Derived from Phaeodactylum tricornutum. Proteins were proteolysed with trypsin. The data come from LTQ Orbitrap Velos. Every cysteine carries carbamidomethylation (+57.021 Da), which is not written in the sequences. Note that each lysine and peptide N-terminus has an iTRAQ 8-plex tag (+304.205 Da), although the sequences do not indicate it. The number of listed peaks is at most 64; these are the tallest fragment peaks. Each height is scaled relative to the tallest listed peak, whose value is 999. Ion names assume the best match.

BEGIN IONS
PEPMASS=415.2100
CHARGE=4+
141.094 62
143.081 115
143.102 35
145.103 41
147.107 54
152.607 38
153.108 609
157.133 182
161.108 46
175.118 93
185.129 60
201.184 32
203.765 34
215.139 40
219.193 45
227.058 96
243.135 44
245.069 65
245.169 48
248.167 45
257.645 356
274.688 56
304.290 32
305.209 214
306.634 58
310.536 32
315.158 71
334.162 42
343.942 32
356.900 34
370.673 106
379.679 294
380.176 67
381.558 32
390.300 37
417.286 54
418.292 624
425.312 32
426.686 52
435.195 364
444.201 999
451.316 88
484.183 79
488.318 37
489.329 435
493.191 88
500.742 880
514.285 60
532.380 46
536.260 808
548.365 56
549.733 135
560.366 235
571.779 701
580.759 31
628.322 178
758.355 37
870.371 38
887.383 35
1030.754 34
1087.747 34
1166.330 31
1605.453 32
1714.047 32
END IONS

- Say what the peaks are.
  - y1, 175.118
- y5 2+, 306.634
- y8 2+, 493.191
- y9 2+, 549.733
- b1, 418.292
- b2, 489.329
- b3, 560.366
- y5-H3PO4, 514.285
- y5-H3PO4 2+, 257.645
- y6-H3PO4 2+, 315.158
- y7-H3PO4, 758.355
- y7-H3PO4 2+, 379.679
- y8-H3PO4, 887.383
- y8-H3PO4 2+, 444.201
- y8-H2O 2+, 484.183
- y9-H3PO4 2+, 500.742
- y10-H3PO4 2+, 536.260
- y11-H3PO4 2+, 571.779
- a1, 390.300
- a3, 532.380
- internal AA, 143.081
- internal AI-CO, 157.133
- internal AI, 185.129
- internal IE-CO, 215.139
- internal IE, 243.135
- whole tag, 305.209

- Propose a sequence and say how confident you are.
  LAAIEEDGGS(ph)RR
Confidence in the match: very strong

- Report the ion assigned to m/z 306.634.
  The ion y5 2+ accounts for m/z 306.634: the last 5 residues (GGSRR), charge 2+.

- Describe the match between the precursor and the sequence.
  The calculated value is m/z 415.2108, and the resulting error is -1.8 ppm.